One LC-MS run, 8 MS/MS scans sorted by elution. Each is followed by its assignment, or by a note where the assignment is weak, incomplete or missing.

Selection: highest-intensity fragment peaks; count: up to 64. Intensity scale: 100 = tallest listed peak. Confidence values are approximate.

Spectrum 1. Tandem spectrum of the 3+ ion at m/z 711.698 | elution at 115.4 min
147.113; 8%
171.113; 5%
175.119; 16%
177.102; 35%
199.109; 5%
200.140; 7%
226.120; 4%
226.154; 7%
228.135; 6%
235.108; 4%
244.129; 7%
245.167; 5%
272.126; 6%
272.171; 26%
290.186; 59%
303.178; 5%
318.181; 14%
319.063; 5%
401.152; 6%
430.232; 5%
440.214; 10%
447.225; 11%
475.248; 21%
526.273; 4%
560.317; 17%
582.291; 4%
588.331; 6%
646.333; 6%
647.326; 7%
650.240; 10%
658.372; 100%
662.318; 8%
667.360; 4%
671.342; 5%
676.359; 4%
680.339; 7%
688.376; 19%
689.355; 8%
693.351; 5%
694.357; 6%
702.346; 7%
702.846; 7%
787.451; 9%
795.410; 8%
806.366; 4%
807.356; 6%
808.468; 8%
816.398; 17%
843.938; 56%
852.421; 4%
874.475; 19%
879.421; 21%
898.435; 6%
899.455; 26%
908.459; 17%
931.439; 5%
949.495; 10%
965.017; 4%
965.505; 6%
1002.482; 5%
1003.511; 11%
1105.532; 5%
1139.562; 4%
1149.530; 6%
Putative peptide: (cam)-FIEPPKLEDKPAESGGYAK
Conf.: less likely
Peak identities: 147.11 = y1, 177.10 = a1, 200.14 = y2-H2O, 290.19 = a2, 318.18 = b2, 440.21 = y9++, 447.23 = b3, 582.29 = y6, 667.36 = b11-H2O++, 795.41 = y15++, 843.94 = y16++, 879.42 = y9, 899.46 = y17-H2O++, 908.46 = y17++

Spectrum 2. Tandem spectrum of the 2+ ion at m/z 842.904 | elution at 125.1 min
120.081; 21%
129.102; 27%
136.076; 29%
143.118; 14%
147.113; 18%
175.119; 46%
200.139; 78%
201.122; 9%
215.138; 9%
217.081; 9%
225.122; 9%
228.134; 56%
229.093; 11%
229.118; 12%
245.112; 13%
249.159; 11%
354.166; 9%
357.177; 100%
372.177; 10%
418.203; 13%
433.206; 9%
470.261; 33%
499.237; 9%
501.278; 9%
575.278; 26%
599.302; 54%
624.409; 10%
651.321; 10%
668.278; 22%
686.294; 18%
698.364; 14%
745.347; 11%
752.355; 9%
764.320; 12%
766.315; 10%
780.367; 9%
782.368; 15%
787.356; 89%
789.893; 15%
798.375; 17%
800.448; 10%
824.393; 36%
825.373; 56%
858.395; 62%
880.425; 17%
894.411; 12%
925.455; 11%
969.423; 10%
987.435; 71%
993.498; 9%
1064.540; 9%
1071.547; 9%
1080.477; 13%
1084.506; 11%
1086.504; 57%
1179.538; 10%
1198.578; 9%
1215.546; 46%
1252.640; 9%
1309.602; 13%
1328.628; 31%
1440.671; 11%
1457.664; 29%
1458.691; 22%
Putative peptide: (cam)-AVELEVEAPDAEEAR
Conf.: more likely than not
Peak identities: 175.12 = y1, 200.14 = a2, 201.12 = internal-VE-CO, 228.13 = b2, 229.12 = internal-VE, 354.17 = internal-ELE-H2O, 357.18 = b3, 372.18 = internal-ELE, 470.26 = b4, 575.28 = y5, 599.30 = b5, 698.36 = b6, 787.36 = y7, 858.40 = y8, 969.42 = y9-H2O, 987.44 = y9, 1086.50 = y10, 1215.55 = y11, 1328.63 = y12, 1457.66 = y13

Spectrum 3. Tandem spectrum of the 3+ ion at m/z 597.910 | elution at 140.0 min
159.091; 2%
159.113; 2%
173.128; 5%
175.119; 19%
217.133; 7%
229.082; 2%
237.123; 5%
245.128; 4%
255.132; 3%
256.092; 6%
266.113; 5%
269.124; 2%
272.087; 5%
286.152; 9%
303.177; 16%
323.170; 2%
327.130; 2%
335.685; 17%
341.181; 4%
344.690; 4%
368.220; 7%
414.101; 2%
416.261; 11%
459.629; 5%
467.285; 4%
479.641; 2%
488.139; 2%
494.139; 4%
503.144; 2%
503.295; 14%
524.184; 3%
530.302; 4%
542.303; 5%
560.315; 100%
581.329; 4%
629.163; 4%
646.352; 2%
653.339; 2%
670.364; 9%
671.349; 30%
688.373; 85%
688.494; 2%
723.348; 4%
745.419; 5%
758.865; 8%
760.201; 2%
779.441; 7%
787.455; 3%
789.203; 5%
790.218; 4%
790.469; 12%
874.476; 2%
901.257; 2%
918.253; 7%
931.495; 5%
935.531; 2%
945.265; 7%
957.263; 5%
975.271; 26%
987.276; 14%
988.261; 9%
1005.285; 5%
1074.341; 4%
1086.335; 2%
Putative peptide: FPSASDMESVQGSIQR + an iron(III) ion in place of three protons (+52.911 Da) (site open)
Conf.: highly likely
Peak identities: 175.12 = y1, 217.13 = a2, 245.13 = b2, 286.15 = y2-NH3, 303.18 = y2, 335.69 = y6-H2O++, 344.69 = y6++, 416.26 = y3, 503.30 = y4, 542.30 = y5-H2O, 560.32 = y5, 670.36 = y6-H2O, 671.35 = y6-NH3, 688.37 = y6, 787.46 = y7, 789.20 = b7, 874.48 = y8, 918.25 = b8, 987.28 = b9-H2O, 1005.29 = b9, 1086.34 = b10-H2O

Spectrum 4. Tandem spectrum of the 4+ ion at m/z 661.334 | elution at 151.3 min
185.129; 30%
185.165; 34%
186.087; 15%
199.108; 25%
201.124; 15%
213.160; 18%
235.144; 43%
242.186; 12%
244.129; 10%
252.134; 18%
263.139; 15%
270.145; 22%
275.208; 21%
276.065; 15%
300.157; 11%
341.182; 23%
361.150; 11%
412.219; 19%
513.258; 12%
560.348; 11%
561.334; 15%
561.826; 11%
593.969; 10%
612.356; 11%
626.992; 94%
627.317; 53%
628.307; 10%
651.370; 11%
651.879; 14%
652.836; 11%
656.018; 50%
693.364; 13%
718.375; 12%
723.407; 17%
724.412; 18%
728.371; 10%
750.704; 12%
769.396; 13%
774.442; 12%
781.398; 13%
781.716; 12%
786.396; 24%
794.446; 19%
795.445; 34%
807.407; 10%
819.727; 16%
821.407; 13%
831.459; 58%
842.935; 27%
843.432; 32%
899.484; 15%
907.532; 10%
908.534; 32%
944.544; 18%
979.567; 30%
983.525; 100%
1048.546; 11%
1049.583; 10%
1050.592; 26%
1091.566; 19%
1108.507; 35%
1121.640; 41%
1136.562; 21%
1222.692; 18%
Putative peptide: IADC(cam)SEPAILHDGYRPELLAGTDK with an M+1 precursor
Conf.: more likely than not
Peak identities: 185.13 = b2, 244.13 = y2-H2O, 300.16 = b3, 656.02 = y18+++, 781.40 = y21+++, 786.40 = y14++, 819.73 = y22+++, 842.94 = y15++, 843.43 = y15++ isotope, 899.48 = y16++, 983.53 = y18++, 1091.57 = y20++

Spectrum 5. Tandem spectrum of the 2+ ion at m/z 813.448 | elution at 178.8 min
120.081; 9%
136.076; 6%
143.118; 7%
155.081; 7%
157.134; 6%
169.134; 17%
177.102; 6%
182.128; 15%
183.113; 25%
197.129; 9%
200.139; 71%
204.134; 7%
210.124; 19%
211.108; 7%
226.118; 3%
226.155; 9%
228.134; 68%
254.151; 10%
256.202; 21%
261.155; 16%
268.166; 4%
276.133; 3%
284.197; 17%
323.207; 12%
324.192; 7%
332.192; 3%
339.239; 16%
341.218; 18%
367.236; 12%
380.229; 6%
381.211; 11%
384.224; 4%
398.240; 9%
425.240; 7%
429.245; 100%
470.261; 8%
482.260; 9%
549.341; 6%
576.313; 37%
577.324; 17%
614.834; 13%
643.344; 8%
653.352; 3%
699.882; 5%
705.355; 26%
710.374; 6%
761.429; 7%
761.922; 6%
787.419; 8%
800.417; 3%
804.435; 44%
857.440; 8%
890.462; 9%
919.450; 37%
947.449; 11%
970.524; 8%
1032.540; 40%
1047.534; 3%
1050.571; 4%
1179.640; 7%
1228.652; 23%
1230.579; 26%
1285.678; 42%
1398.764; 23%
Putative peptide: no peptide assigned

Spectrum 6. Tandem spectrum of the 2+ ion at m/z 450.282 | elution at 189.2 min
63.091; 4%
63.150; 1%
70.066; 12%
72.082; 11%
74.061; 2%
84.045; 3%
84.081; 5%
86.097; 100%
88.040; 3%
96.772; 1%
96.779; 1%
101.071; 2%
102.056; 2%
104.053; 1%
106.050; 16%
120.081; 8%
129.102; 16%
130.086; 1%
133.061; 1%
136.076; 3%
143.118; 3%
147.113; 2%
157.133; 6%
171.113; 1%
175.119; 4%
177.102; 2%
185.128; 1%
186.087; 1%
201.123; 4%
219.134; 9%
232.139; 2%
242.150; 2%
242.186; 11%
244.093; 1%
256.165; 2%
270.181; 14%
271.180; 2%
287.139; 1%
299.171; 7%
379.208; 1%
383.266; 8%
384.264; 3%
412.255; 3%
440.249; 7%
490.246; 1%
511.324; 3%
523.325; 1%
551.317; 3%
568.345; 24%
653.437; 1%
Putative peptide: (cam)-VLLQGLLS
Conf.: more likely than not
Peak identities: 72.08 = V immonium, 84.05 = Q-NH3 immonium, 86.10 = L/I immonium, 88.04 = y1-H2O, 101.07 = Q immonium, 106.05 = y1, 129.10 = a1, 143.12 = internal-GL-CO, 171.11 = internal-GL, 186.09 = internal-QG, 201.12 = y2-H2O, 219.13 = y2, 242.15 = internal-LQ, 242.19 = a2, 270.18 = b2, 299.17 = internal-LQG, 383.27 = b3, 412.26 = internal-LLQG, 511.32 = b4, 551.32 = b5-NH3, 568.35 = b5

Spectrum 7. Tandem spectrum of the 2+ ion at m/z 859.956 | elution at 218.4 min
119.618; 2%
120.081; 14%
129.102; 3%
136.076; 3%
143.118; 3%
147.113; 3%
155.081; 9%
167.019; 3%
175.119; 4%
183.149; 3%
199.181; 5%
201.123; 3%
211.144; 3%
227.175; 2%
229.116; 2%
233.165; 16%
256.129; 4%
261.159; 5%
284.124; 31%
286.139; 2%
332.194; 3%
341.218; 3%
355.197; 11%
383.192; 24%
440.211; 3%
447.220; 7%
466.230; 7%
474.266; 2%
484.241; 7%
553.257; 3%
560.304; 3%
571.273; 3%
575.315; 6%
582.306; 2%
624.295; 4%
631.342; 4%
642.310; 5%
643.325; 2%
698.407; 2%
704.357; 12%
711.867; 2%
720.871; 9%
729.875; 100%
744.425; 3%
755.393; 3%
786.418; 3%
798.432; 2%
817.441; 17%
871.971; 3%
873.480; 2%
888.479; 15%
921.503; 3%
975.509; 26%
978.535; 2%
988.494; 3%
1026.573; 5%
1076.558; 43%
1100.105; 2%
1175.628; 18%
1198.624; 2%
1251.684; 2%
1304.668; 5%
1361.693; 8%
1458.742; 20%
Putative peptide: FLPGEVTSAIETS(fo)LAR
Conf.: highly likely
Molecular formula: C76H123N19O26; Bonds covered: 13 of 15
Peak identities: 120.08 = F immonium, 155.08 = internal-PG, 175.12 = y1, 183.15 = internal-LP-CO, 201.12 = internal-VT, 211.14 = internal-LP, 229.12 = internal-EV, 233.17 = a2, 261.16 = b2, 284.12 = internal-PGE, 286.14 = internal-GEV, 383.19 = internal-PGEV, 474.27 = y4, 484.24 = internal-PGEVT, 571.27 = internal-PGEVTS, 575.32 = y5, 704.36 = y6, 720.87 = y14-H2O++, 729.88 = y14++, 786.42 = y15++, 817.44 = y7, 888.48 = y8, 975.51 = y9, 1076.56 = y10, 1175.63 = y11, 1304.67 = y12, 1361.69 = y13, 1458.74 = y14

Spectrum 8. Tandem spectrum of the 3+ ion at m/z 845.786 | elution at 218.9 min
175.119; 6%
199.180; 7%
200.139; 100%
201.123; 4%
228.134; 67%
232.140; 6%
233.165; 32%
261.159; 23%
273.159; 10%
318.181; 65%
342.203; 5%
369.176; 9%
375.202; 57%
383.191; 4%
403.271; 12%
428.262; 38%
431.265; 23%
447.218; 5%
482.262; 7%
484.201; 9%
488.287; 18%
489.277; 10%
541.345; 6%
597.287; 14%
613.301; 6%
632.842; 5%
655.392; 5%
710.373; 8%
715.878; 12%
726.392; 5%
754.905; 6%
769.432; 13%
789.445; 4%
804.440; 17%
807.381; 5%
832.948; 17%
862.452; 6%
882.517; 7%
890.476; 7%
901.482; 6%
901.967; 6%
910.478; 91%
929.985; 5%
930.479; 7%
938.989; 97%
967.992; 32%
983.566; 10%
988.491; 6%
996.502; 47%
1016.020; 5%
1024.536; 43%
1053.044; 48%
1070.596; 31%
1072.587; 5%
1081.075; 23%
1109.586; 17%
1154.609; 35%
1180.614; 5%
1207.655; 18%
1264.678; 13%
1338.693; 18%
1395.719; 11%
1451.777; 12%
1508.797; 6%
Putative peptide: (cam)-GLFIIDPDGVIMHSTINNLPVGR
Conf.: more likely than not
Lower-ranked matches: GLFIIDPDGVIMH(cam)STINNLPVGR (less likely)
Localization is not certain.
Peak identities for the leading candidate: 175.12 = y1, 200.14 = a2, 228.13 = b2, 232.14 = y2, 233.17 = internal-LF-CO, 261.16 = internal-LF, 342.20 = internal-IID, 369.18 = internal-PDGV, 375.20 = b3, 428.26 = y4, 482.26 = internal-PDGVI, 488.29 = b4, 541.35 = y5, 613.30 = internal-PDGVIM, 655.39 = y6, 726.39 = y13++, 769.43 = y7, 804.44 = y15++, 882.52 = y8, 901.97 = y17-NH3++, 910.48 = y17++, 967.99 = y18++, 983.57 = y9, 1016.02 = y19-NH3++, 1024.54 = y19++, 1070.60 = y10, 1081.08 = y20++, 1154.61 = y21++, 1207.66 = y11, 1338.69 = y12, 1451.78 = y13

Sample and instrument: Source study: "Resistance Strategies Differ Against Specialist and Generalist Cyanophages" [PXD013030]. Conditions of this sample: organism: Synechococcus; treatment: cyanophage infection. The sample was digested using trypsin. Acquired on Q Exactive with HCD.